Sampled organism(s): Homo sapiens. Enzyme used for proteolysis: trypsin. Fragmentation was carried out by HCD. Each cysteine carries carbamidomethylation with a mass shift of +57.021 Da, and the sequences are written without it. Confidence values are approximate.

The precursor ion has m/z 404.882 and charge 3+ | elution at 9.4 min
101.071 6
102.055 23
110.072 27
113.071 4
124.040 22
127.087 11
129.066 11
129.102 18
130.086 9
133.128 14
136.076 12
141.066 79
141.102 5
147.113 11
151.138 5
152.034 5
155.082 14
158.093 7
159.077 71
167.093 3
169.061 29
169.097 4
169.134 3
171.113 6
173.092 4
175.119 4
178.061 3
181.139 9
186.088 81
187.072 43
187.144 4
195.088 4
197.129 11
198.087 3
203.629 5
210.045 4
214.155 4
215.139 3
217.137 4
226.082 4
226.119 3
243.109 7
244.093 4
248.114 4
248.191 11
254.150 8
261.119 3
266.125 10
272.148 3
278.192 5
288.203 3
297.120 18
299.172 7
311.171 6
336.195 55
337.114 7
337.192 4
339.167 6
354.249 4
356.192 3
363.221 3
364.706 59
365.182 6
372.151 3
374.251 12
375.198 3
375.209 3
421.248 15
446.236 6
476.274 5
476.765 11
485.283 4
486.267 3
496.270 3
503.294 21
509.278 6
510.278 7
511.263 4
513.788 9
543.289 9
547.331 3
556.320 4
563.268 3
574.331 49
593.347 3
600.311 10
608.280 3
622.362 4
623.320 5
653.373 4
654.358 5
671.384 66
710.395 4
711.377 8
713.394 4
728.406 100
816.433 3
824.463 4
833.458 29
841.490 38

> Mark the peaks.
101.071: immonium Q
102.055: immonium E
127.087: GP-CO internal
129.102: y1-H2O
130.086: y1-NH3
141.102: PA-CO internal
147.113: y1
155.082: GP internal
158.093: GQ-CO internal
159.077: a2
169.061: b2-H2O
169.097: PA internal
171.113: LG internal
186.088: GQ internal
187.072: b2
226.082: b3-H2O
226.119: GPA internal
244.093: b3
299.172: GQL internal
336.195: y6²⁺
356.192: y7-NH3²⁺
364.706: y7²⁺
372.151: b4
374.251: y3
421.248: y8²⁺
476.274: y9-H2O²⁺
476.765: y9-NH3²⁺
485.283: y9²⁺
486.267: y4-NH3
503.294: y4
513.788: y10²⁺
556.320: y5-H2O
574.331: y5
653.373: y6-H2O
654.358: y6-NH3
671.384: y6
710.395: y7-H2O
711.377: y7-NH3
728.406: y7
824.463: y8-NH3
841.490: y8

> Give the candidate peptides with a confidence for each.
1. GEGQLGPAERAK [99%]